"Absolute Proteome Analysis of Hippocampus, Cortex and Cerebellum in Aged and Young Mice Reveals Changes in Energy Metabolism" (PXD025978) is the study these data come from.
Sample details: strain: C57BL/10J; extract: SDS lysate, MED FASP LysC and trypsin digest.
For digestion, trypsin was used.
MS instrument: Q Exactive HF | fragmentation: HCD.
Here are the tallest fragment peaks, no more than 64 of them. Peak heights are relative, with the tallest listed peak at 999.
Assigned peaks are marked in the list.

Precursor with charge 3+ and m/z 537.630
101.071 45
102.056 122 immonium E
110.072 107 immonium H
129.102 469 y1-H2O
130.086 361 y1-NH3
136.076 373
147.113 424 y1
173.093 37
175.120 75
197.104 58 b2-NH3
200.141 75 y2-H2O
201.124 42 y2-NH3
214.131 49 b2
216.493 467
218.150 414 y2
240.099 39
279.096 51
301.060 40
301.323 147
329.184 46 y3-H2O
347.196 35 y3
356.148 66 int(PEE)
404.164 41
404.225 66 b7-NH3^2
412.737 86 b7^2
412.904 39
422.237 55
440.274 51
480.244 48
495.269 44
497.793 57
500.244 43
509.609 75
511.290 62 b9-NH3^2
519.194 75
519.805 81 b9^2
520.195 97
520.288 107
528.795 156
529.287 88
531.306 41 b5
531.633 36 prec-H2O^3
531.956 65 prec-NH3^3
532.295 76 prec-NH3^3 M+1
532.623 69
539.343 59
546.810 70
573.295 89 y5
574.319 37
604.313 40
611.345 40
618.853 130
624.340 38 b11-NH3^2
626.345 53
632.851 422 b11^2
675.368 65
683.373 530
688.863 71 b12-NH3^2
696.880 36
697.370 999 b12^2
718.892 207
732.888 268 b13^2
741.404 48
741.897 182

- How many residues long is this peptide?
  Residue count: 14.

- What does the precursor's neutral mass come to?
  Multiplying (m/z − 1.00728) by 3 gives a neutral mass of 1609.868 Da.

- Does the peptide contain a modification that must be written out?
  None to report.

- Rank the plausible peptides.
  - GRFAVHRITPEEAK (confident, 99%)

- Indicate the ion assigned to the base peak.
  At m/z 697.370 the ion is b12^2, which denotes the first 12 residues (GRFAVHRITPEE), charge 2+.